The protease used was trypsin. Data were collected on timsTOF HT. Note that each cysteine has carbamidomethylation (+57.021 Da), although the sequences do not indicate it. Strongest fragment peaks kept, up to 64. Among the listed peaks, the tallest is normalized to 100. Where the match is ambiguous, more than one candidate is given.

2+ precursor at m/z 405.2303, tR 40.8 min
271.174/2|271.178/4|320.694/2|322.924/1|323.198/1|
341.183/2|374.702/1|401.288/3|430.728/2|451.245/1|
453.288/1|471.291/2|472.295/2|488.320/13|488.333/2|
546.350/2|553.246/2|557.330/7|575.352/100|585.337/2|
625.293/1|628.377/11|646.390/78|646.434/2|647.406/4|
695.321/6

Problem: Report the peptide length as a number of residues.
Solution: Residues: 7.

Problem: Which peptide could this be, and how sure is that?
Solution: YASSILR 99%

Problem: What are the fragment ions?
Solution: y3 401.288, y4 488.320, y5 575.352, y6 646.390, y2-NH3 271.178, y4-NH3 471.291, y5-H2O 557.330, y6-H2O 628.377

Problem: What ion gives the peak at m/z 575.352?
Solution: The signal at m/z 575.352 corresponds to y5, namely the last 5 residues (SSILR), charge 1+.

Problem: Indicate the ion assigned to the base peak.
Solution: The identity of the m/z 575.352 peak is y5: the last 5 residues (SSILR), charge 1+.

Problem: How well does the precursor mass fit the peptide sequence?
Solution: Against the calculated m/z of 405.2294, the error is +2.2 ppm.